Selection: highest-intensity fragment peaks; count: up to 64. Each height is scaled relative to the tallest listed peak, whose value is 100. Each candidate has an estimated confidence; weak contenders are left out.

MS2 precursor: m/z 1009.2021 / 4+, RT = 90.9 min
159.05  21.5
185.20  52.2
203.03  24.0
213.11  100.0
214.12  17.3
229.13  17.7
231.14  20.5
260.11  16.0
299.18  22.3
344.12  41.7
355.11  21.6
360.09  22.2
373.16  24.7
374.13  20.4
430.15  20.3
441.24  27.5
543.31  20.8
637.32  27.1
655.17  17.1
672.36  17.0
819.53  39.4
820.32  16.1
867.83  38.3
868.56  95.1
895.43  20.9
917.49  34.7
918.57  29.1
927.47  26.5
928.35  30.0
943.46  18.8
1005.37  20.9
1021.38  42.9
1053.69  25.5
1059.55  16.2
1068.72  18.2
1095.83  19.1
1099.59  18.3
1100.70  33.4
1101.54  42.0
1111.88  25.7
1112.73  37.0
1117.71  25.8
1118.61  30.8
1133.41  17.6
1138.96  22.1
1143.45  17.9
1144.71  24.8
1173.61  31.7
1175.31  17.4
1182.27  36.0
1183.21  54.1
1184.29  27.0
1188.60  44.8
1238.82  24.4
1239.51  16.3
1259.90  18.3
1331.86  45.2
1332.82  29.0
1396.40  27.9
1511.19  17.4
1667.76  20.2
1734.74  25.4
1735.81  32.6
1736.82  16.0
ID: VLMVEEPSMNLEWLYGC(gsh)PPPYHTFEEPVYMK (tentative, 40%)
Measured neutral mass: 4032.779 Da
Assignments:
imm(W) 159.05
a2 185.20
b2 213.11
y2-H2O 260.11
b3 344.12
y3 441.24
y5 637.32
y13 2+ 819.53
y14 2+ 867.83
y7 895.43
y16 2+ 1100.70
y25 3+ 1111.88
y9 1143.45
y17 2+ 1182.27
y18 2+ or b19-H2O 2+ 1238.82
y19 2+ 1331.86
y20 2+ 1396.40
y14 1734.74
y14 isotope 1735.81

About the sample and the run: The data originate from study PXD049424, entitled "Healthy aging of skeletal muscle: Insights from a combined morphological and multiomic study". Sample origin: Homo sapiens. Sample details: material: skeletal muscle biopsy; clinical group: healthy (no neuromuscular disorder); extract: whole tissue protein lysate, tryptic digest. Protease for the digest: trypsin. MS instrument: Orbitrap Fusion Lumos | fragmentation: HCD. Fragment tolerance: 0.5 m/z.